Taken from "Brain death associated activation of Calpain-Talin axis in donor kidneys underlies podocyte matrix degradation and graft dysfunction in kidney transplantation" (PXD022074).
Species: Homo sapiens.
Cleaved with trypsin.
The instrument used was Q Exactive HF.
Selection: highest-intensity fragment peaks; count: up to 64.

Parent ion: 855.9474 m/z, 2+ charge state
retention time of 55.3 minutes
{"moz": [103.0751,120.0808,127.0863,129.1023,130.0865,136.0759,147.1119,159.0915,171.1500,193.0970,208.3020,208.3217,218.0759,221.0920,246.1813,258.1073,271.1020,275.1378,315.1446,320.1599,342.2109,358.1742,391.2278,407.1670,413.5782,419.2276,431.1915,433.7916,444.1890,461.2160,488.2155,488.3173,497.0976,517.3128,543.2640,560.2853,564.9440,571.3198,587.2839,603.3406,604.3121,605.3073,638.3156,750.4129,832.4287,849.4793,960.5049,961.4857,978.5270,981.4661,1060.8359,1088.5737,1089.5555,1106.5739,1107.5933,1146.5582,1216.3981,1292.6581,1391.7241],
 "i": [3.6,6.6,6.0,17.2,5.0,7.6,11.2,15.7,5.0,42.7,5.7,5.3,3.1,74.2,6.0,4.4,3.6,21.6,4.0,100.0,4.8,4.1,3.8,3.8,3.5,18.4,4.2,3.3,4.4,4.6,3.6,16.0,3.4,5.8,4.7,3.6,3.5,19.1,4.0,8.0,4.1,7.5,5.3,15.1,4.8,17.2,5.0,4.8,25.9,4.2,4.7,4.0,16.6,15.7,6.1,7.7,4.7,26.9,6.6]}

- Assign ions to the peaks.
  * 147.1119 = y1 +K
* 246.1813 = y2 +V
* 488.3173 = y4 +NK
* 603.3406 = y5 +D
* 750.4129 = y6 +F
* 849.4793 = y7 +V
* 978.5270 = y8 +E
* 1106.5739 = y9 +Q
* 1292.6581 = y10 +W
* 1391.7241 = y11 +V
* 221.0920 = b2 +GY
* 320.1599 = b3 +V
* 419.2276 = b4 +V
* 605.3073 = b5 +W
* 961.4857 = b8 +QEV
* 129.1023 = y1-H2O
* 130.0865 = y1-NH3
* 960.5049 = y8-H2O
* 1088.5737 = y9-H2O
* 1089.5555 = y9-NH3
* 638.3156 = y10-NH3++
* 193.0970 = a2
* 258.1073 = internal QE
* 315.1446 = internal WQ
* 342.2109 = internal NKV
* 358.1742 = internal DNK
* 444.1890 = internal WQE
* 120.0808 = Imm-F
* 136.0759 = Imm-Y
* 159.0915 = Imm-W

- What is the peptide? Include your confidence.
  GYVVWQEVFDNKVK
Confidence in the match: secure
Alternative assignments: none in contention

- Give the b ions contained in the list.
  b2, b3, b4, b5 and b8.

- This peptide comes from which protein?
  Beta-hexosaminidase subunit alpha (HEXA, P06865), residues 369 to 382.

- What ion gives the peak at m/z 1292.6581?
  You are looking at y10 at m/z 1292.6581, which corresponds to the last 10 residues (WQEVFDNKVK), charge 1+.

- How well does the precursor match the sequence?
  theoretical_mz=855.9461; error=+1.5 ppm.